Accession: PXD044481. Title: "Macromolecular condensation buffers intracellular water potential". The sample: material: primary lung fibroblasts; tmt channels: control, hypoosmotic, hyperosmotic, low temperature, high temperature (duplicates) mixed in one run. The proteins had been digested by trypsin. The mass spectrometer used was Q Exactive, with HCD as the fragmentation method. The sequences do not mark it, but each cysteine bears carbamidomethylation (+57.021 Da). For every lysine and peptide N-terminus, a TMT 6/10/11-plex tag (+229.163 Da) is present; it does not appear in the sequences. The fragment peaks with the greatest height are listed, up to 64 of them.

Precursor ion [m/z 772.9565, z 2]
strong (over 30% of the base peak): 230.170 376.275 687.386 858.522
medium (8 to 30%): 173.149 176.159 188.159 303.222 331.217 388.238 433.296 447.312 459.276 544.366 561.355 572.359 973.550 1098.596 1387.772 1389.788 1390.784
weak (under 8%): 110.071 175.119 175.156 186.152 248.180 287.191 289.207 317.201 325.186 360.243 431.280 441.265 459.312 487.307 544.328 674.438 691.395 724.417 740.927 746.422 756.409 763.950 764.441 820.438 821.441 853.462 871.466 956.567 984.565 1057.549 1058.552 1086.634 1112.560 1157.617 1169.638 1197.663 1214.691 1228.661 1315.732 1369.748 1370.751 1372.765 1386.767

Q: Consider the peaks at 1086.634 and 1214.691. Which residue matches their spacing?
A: Between the peaks lies a gap of 128.057, matching glutamine (Q), for which the residue mass is 128.059.

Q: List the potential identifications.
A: TQIDSPLNAK, probability 99%

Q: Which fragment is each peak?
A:
| m/z | ion |
|---|---|
| 230.170 | whole tag |
| 303.222 | a1 |
| 325.186 | internal PLN |
| 331.217 | b1 |
| 376.275 | y1 |
| 431.280 | a2 |
| 441.265 | b2-H2O |
| 447.312 | y2 |
| 459.276 | b2 |
| 544.328 | y3-NH3 |
| 544.366 | a3 |
| 561.355 | y3 |
| 572.359 | b3 |
| 674.438 | y4 |
| 687.386 | b4 |
| 756.409 | b5-H2O |
| 763.950 | p-H2O 2+ |
| 764.441 | p-NH3 2+ |
| 853.462 | b6-H2O |
| 858.522 | y6 |
| 871.466 | b6 |
| 973.550 | y7 |
| 1086.634 | y8 |
| 1098.596 | b8 |
| 1169.638 | b9 |
| 1197.663 | y9-NH3 |
| 1214.691 | y9 |
Probably mixed in: SAVGFEYQGK (2+, m/z 772.43): b2 388.238, y2 433.296, b3 487.307, b5 691.395, y4 724.417, b6 820.438, y7 1057.549